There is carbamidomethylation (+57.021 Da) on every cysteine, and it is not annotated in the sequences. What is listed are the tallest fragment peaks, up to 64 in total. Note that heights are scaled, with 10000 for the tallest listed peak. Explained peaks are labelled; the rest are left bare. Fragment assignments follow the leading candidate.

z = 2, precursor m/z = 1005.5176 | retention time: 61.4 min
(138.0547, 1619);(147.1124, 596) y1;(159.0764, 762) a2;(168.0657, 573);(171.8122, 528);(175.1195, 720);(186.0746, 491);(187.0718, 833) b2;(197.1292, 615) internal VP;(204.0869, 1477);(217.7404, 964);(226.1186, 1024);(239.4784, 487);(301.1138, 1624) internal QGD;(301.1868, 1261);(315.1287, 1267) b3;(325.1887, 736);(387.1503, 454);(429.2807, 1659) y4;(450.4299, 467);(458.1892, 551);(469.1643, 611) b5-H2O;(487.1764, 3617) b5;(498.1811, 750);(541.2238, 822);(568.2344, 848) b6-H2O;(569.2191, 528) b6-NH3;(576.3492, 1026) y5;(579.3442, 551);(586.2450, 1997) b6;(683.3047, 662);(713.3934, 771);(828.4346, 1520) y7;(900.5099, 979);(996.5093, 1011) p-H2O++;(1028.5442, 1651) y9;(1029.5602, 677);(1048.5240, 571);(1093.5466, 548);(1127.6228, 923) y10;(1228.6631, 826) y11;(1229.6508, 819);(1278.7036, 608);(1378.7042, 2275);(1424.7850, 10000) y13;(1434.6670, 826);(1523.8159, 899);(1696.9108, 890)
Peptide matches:
1. DAQGDVPVTVTVHDFPGKK, very high
Calculated monoisotopic mass: 2009.0218 Da
Matched intensity: 57%
Bonds covered: 11 of 18
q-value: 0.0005
Organism: Homo sapiens
Measured neutral mass: 2009.021 Da
Termini: one end was not made by the enzyme

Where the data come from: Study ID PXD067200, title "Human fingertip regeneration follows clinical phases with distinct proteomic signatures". The sample was prepared from Homo sapiens. Experimental condition: material: wound fluid; clinical group: fingertip amputation wound; treatment: silicone finger cap. Proteins were proteolysed with trypsin. Instrument = Q Exactive HF.